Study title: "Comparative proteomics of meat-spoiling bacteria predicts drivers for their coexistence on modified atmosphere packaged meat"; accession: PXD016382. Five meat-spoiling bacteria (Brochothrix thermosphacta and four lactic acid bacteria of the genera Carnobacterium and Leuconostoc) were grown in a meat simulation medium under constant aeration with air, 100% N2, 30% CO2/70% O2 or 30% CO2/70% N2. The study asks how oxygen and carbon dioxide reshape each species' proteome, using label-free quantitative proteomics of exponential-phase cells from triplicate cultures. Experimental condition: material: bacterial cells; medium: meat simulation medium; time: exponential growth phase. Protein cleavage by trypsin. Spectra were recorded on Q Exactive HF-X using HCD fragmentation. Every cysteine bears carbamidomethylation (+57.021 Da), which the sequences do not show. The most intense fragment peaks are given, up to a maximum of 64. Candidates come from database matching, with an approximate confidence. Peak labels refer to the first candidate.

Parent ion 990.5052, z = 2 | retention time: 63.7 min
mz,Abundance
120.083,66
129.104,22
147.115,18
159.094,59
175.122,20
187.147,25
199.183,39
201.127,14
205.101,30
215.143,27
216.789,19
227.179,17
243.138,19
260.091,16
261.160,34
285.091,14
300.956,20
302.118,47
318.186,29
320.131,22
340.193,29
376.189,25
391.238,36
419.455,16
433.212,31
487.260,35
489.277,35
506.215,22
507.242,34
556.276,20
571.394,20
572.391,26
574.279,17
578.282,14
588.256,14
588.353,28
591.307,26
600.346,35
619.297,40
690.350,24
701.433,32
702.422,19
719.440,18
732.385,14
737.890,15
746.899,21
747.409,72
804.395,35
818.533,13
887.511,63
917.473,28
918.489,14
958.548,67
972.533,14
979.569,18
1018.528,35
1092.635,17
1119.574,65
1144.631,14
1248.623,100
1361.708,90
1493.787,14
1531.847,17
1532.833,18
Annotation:
175.122: y(1)
690.350: y(6)
804.395: y(7)
917.473: y(8)
1018.528: y(9)
1119.574: y(10)
1248.623: y(11)
1361.708: y(12)
302.118: b(2)
506.215: b(4)
619.297: b(5)
732.385: b(6)
318.186: internal FGL
320.131: internal DFG
433.212: internal DFGL
120.083: immonium F
159.094: immonium W
Interpretation: WDFGLIETTLNSGELER
Probability correct: 99%
Molecular formula: C88H134N22O30
Mass error: +16.3 ppm
Bonds covered: 10 of 16
Protein: LysR family transcriptional regulator (RAK27_06700, A0AAW9JRV8)
Protein's organism: Carnobacterium maltaromaticum
Observed mass: 1978.996 Da